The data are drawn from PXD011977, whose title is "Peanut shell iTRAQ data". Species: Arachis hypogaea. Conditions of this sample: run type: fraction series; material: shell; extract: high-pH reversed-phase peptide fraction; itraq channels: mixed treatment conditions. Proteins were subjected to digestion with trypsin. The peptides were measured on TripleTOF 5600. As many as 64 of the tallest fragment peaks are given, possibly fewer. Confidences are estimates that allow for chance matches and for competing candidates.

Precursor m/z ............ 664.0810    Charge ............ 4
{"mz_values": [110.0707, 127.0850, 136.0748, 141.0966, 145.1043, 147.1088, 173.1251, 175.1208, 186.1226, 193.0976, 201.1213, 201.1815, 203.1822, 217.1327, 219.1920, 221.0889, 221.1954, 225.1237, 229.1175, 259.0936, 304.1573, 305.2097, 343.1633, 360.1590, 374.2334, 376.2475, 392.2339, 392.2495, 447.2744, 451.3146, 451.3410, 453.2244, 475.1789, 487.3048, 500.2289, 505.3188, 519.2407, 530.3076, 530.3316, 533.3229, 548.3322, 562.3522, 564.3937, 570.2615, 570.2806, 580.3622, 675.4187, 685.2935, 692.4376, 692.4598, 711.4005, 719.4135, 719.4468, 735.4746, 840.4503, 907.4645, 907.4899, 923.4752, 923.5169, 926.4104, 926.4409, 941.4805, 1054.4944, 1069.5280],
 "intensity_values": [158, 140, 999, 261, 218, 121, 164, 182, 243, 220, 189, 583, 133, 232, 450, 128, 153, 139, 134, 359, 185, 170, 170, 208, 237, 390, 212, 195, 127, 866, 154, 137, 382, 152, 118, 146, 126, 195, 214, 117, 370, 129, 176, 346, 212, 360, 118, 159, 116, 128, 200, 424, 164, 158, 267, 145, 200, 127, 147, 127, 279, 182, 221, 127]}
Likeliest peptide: [iTRAQ8plex]-SLVDMGYEVTSIQGALDHEER (0.99)
Modified residues: an iTRAQ 8-plex tag on the N-terminus | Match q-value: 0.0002 | Protein match: RNA helicase (Ahy_A02g005555, A0A445E6Z9) | Protein's organism: Arachis hypogaea
Ion assignments: 175.1208 y1 | 304.1573 y2 | 570.2615 y4 | 685.2935 y5 | 926.4409 y8 | 1054.4944 y9 | 392.2495 b1 | 505.3188 b2 | 719.4135 b4 | 907.4899 b6 | 519.2407 y9-NH3++ | 110.0707 imm. H | 136.0748 imm. Y